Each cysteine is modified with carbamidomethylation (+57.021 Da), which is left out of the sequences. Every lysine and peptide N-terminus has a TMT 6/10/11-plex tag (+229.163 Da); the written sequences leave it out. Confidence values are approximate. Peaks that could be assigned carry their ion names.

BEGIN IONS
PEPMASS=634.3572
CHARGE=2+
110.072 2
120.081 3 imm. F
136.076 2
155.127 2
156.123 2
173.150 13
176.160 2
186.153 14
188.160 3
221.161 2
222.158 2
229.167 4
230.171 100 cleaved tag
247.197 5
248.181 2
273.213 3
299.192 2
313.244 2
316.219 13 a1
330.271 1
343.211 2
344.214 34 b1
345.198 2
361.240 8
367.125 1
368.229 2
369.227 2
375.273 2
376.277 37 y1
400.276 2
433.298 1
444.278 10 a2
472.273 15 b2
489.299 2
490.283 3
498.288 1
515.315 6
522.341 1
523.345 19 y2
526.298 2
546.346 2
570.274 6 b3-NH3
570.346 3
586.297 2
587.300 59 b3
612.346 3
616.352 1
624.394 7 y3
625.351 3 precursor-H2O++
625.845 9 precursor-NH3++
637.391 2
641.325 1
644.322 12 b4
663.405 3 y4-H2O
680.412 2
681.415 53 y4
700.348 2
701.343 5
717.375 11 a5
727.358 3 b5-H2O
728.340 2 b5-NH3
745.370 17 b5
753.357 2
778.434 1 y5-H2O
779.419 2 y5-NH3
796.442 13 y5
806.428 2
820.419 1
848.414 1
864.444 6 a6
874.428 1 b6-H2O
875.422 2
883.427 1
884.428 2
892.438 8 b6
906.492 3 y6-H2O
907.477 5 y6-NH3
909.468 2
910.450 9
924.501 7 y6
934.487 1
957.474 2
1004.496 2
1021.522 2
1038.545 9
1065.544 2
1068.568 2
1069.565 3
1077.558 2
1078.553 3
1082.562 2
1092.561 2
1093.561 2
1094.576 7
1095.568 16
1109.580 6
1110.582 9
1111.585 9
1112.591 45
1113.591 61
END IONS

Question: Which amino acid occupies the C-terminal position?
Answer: Residue: lysine (K).

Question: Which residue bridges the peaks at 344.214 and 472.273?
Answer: gap=128.059; residue=glutamine (Q); residue mass=128.059

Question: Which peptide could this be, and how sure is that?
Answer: NQN[Deamidated]GTFK
Reliability: 99%

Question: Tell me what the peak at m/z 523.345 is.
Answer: The annotation at m/z 523.345 is y2, which stands for the last 2 residues (FK), charge 1+.

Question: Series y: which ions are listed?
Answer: y1, y2, y3, y4, y5 and y6.

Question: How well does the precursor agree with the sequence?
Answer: The expected m/z is 634.3560, making the error +1.9 ppm.

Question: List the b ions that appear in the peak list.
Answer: b1, b2, b3, b4, b5 and b6.